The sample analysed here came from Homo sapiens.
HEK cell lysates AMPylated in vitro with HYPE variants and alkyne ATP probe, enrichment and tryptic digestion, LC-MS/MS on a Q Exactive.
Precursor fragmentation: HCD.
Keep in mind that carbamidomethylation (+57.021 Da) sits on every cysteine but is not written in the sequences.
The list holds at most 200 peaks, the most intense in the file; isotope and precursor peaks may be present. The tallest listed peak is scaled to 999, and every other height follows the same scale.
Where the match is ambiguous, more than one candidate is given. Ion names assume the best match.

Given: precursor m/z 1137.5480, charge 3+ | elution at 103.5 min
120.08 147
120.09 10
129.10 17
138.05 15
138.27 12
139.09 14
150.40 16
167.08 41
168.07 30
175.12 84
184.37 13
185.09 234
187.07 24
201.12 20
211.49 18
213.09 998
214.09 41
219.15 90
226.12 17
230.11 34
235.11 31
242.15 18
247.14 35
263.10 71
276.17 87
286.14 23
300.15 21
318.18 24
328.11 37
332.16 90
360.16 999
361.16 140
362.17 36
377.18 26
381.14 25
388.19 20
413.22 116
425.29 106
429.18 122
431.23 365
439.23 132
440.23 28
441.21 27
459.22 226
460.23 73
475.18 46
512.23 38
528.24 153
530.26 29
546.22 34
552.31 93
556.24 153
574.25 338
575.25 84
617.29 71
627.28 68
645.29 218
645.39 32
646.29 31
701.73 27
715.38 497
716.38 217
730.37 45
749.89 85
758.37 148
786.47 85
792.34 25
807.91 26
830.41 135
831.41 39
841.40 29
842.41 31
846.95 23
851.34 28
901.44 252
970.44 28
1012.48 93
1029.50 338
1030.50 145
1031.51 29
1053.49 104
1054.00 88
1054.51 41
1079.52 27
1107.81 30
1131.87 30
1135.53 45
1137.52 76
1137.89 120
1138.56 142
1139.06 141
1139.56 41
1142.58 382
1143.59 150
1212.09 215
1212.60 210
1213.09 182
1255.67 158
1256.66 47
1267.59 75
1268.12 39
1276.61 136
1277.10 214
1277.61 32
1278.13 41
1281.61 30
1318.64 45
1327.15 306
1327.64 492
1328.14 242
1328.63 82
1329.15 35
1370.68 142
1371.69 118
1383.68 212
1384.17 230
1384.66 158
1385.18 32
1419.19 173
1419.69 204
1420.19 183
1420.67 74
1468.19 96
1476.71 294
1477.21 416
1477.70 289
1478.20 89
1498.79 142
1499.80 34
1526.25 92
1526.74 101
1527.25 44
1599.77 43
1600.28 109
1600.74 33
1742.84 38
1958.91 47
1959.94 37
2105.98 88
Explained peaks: y1 +R = 175.12; y2 +T = 276.17; y3 +Y = 439.23; y4 +L = 552.31; y5 +Y = 715.38; y6 +D = 830.41; y7 +A = 901.44; y8 +Q = 1029.50; y9 +I = 1142.58; y10 +I = 1255.67; y11 +D = 1370.68; y12 +K = 1498.79; y12^2 = 749.89; y14 +ED = 1742.84; y16 +SE = 1958.91; y17 +F = 2105.98; y17^2 = 1053.49; y20^2 +FGI = 1212.09; y21^2 +E = 1276.61; y22^2 +T = 1327.15; y23^2 +L = 1383.68; y24^2 +A = 1419.19; y25^2 +D = 1476.71; y26^2 +V = 1526.25; y27^2 +F = 1599.77; b2 +PD = 213.09; b3 +F = 360.16; b4 +V = 459.22; b5 +D = 574.25; b6 +A = 645.29; b7 +L = 758.37; b10 +TEF = 1135.53; y8-NH3 = 1012.48; y21-H2O^2 = 1267.59; y21-NH3^2 = 1268.12; y22-NH3^2 = 1318.64; y25-NH3^2 = 1468.19; b4-H2O = 441.21; b5-H2O = 556.24; b6-H2O = 627.28; b8-H2O = 841.40; b9-H2O = 970.44; a2 = 185.09; a3 = 332.16; a4 = 431.23; a6 = 617.29; a7 = 730.37; p-NH3^3 = 1131.87; internal-DA = 187.07; internal-FV-CO = 219.15; internal-FS = 235.11; internal-IQ = 242.15; internal-FV = 247.14; internal-DF = 263.10; internal-VDA = 286.14; internal-DAL = 300.15; internal-FGI = 318.18; internal-DFV = 362.17; F immonium = 120.08; b2 iso1 = 214.09; b3 iso1 = 361.16; b4 iso1 = 460.23; b5 iso1 = 575.25; b6 iso1 = 646.29; y5 iso1 = 716.38; y6 iso1 = 831.41; y8 iso1 = 1030.50; y8 iso2 = 1031.51; y17^2 iso1 = 1054.00; y17^2 iso2 = 1054.51; y9 iso1 = 1143.59; y20^2 iso1 = 1212.60; y20^2 iso2 = 1213.09; y10 iso1 = 1256.66; y21^2 iso1 = 1277.10; y21^2 iso2 = 1277.61; y22^2 iso1 = 1327.64; y22^2 iso2 = 1328.14; y22^2 iso3 = 1328.63; y11 iso1 = 1371.69; y24^2 iso1 = 1419.69; y24^2 iso2 = 1420.19; y25^2 iso1 = 1477.21; y25^2 iso2 = 1477.70; y25^2 iso3 = 1478.20; y12 iso1 = 1499.80; y26^2 iso1 = 1526.74; y26^2 iso2 = 1527.25; y27^2 iso1 = 1600.28
Potential peptides:
#1 PDFVDALTEFGIFSEEDKDIIQADYLYTR - 0.99
Mods: none | Chemical formula: C156H228N34O52 | Calculated monoisotopic mass: 3409.6242 Da | Backbone bonds with an ion: 24 of 28 | Source protein: Protein adenylyltransferase FICD (FICD, Q9BVA6) | Residues the ladder does not order: P1-D2, G11-I12, S14-E15, E16-D17